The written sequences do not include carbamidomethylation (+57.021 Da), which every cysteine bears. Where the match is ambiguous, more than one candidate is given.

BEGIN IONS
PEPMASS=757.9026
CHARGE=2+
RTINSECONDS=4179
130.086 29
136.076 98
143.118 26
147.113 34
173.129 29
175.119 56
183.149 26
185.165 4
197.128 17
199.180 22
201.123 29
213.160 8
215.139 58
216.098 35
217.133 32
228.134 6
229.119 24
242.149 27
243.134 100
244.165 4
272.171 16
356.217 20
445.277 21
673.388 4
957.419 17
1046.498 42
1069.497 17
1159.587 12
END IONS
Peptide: LELIDEEIDGLQK 0.99
Formula: C66H111N15O25; Precursor mass error: +2.0 ppm; Explained intensity: 39%; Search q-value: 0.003; Residues the ladder does not order: L1-E2, D5-E7, I8-D9, G10-Q12
Fragment ions:
- y1-NH3, 130.086
- y1, 147.113
- a2, 215.139
- b2, 243.134
- b3, 356.217
- y4, 445.277
- y6, 673.388
- y9, 1046.498
- y10, 1159.587

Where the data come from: Proteins were proteolysed with trypsin. MS used: Q Exactive.